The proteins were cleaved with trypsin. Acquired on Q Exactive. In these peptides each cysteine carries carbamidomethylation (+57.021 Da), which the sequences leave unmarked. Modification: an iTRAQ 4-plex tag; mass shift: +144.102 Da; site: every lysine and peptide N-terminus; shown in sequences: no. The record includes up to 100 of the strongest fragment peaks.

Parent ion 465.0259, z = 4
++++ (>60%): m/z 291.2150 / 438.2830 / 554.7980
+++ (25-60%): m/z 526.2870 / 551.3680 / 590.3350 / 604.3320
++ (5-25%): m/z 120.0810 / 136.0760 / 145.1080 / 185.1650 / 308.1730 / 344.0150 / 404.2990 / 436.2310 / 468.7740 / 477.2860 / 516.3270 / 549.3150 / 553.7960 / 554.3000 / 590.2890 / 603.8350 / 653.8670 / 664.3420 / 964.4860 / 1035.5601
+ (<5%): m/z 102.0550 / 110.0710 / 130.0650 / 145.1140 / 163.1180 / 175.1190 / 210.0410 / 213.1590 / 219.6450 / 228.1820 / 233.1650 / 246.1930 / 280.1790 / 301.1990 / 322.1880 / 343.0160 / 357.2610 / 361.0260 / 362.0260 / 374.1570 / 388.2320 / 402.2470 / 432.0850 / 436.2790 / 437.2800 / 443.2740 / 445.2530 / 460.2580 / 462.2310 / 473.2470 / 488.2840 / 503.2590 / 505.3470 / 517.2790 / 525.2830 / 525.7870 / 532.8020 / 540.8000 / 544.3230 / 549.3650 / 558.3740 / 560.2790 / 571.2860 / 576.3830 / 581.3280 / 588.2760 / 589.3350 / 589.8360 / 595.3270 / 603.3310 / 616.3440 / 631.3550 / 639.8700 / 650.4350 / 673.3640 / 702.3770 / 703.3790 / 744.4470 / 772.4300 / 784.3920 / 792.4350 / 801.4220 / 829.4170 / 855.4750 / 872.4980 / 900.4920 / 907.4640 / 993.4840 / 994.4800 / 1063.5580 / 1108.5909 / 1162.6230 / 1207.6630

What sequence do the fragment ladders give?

At charge 4+, a precursor m/z of 465.0259 gives a neutral mass of 1856.074 Da.

y series, read from the C-terminus, beginning at water plus a proton (19.018):
y1 291.2150: +272.1972 = K(+144.10)
y2 438.2830: +147.0680 = F
y3 551.3680: +113.0850 = L/I
y4 650.4350: +99.0670 = V
Spacing between the final y ion and MH+: 1206.65 = residues not identified by this step

b ions: N-terminus first, starting mass one proton (1.007):
b1 308.1730: +307.1657 = Y with the terminal +144.10
b2 436.2310: +128.0580 = Q
b3 549.3150: +113.0840 = L/I
b4 664.3420: +115.0270 = D
b 1108.5909: +444.2489 = residues not identified by this step
b 1207.6630: +99.0721 = V

Partial sequence: YQLD[444.2489 Da]VVLFK. Leu and Ile weigh the same, so both are written L.

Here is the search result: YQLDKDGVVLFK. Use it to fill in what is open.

K[iTRAQ4plex]DG accounts for the 444.2489 gap (calc. 444.245).
Whole peptide: calculated 1856.077 Da, measured 1856.074.

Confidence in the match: confident, 99%
Explained peaks:
291.2150: y1
438.2830: y2
219.6450: y2++
551.3680: y3
650.4350: y4
308.1730: b1
436.2310: b2
549.3150: b3
664.3420: b4
468.7740: b5++
526.2870: b6++
1108.5909: b7
554.7980: b7++
1207.6630: b8
604.3320: b8++
653.8670: b9++
460.2580: b5-NH3++
517.2790: b6-H2O++
595.3270: b8-H2O++
280.1790: a1
185.1650: internal VL-CO
213.1590: internal VL
388.2320: internal DK
445.2530: internal KDG
503.2590: internal DKD
544.3230: internal KDGV
560.2790: internal DKDG
616.3440: internal LDKD
120.0810: imm. F
136.0760: imm. Y
145.1080: intact tag